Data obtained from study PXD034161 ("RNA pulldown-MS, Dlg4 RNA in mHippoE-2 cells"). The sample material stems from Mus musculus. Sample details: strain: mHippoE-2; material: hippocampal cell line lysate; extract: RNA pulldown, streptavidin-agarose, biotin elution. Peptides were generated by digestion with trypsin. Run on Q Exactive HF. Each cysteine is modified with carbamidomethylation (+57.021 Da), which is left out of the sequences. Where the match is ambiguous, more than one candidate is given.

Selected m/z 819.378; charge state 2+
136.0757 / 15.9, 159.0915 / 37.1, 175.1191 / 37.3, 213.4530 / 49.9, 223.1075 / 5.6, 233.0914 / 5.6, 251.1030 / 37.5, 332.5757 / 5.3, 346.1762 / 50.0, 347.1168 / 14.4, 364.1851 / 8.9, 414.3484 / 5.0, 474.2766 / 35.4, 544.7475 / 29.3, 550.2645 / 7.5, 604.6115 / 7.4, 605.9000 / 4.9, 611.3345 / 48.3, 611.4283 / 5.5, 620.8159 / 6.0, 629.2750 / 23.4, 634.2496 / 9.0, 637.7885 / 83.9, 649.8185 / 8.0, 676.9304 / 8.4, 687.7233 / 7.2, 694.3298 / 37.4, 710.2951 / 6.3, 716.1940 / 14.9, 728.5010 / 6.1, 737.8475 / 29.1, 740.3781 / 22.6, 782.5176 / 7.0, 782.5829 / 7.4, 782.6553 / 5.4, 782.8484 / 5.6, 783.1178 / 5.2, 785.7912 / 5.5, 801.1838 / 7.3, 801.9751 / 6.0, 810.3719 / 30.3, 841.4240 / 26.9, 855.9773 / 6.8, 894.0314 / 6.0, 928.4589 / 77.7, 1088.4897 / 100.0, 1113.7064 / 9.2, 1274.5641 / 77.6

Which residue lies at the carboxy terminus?
Arginine (R)

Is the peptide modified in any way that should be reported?
No.

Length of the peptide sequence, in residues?
The peptide has 13 residues.

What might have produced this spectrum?
YSIWCSTEHGNKR, probability 99%

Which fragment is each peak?
  175.12 y(1) +R
  474.28 y(4) +GNK
  611.33 y(5) +H
  740.38 y(6) +E
  841.42 y(7) +T
  928.46 y(8) +S
  1088.49 y(9) +C
  544.75 y(9)++
  1274.56 y(10) +W
  637.79 y(10)++
  694.33 y(11)++ +I
  737.85 y(12)++ +S
  251.10 b(2) +YS
  364.19 b(3) +I
  550.26 b(4) +W
  710.30 b(5) +C
  629.28 y(10)-NH3++
  233.09 b(2)-H2O
  346.18 b(3)-H2O
  223.11 a(2)
  810.37 precursor-H2O++
  347.12 internal WC
  136.08 immonium Y
  159.09 immonium W

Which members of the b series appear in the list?
b2, b3, b4 and b5.